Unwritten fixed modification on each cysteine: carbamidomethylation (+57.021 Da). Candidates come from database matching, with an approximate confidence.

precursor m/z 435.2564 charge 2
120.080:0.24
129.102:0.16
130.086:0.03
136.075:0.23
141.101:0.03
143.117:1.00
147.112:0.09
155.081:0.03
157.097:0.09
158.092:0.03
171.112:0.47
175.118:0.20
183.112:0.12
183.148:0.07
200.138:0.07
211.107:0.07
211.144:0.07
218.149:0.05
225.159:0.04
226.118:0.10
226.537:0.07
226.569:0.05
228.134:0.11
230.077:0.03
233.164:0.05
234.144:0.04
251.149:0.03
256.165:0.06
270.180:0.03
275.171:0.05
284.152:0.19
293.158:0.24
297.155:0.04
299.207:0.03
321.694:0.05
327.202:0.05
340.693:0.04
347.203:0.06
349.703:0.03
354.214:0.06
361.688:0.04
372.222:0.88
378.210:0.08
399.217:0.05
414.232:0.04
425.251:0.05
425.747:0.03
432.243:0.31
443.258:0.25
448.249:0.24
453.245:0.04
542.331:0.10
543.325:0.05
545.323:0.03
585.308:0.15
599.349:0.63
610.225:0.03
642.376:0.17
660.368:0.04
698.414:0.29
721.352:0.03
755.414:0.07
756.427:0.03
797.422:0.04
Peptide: LNPLPTSK - fairly confident
Modified residues: none | Formula: C39H68N10O12 | Monoisotopic mass: 868.5018 Da | Mass error: -4.1 ppm | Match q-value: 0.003 | Taxon: Fervidobacterium pennivorans | Measured neutral mass: 868.498 Da | Stretches of unproven order: P5-T6
Interpreted peaks:
120.080:0.24 <n/a>
129.102:0.16 <y1-H2O>
130.086:0.03 <y1-NH3>
136.075:0.23 <n/a>
141.101:0.03 <n/a>
143.117:1.00 <n/a>
147.112:0.09 <y1>
155.081:0.03 <n/a>
157.097:0.09 <n/a>
158.092:0.03 <n/a>
171.112:0.47 <n/a>
175.118:0.20 <n/a>
183.112:0.12 <n/a>
183.148:0.07 <n/a>
200.138:0.07 <a2>
211.107:0.07 <b2-NH3>
211.144:0.07 <n/a>
218.149:0.05 <n/a>
225.159:0.04 <n/a>
226.118:0.10 <n/a>
226.537:0.07 <n/a>
226.569:0.05 <n/a>
228.134:0.11 <b2>
230.077:0.03 <n/a>
233.164:0.05 <n/a>
234.144:0.04 <y2>
251.149:0.03 <n/a>
256.165:0.06 <n/a>
270.180:0.03 <n/a>
275.171:0.05 <n/a>
284.152:0.19 <n/a>
293.158:0.24 <n/a>
297.155:0.04 <n/a>
299.207:0.03 <n/a>
321.694:0.05 <y6++>
327.202:0.05 <n/a>
340.693:0.04 <n/a>
347.203:0.06 <n/a>
349.703:0.03 <n/a>
354.214:0.06 <n/a>
361.688:0.04 <n/a>
372.222:0.88 <n/a>
378.210:0.08 <n/a>
399.217:0.05 <n/a>
414.232:0.04 <y4-H2O>
425.251:0.05 <n/a>
425.747:0.03 <n/a>
432.243:0.31 <y4>
443.258:0.25 <n/a>
448.249:0.24 <n/a>
453.245:0.04 <n/a>
542.331:0.10 <n/a>
543.325:0.05 <n/a>
545.323:0.03 <y5>
585.308:0.15 <n/a>
599.349:0.63 <n/a>
610.225:0.03 <n/a>
642.376:0.17 <y6>
660.368:0.04 <n/a>
698.414:0.29 <n/a>
721.352:0.03 <n/a>
755.414:0.07 <n/a>
756.427:0.03 <y7>
797.422:0.04 <n/a>

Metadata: Taxon: Fervidobacterium pennivorans DSM 9078. Conditions of this sample: strain: DSM 9078; genome: CP003260. Cleaved with trypsin. The instrument used was Orbitrap Exploris 480.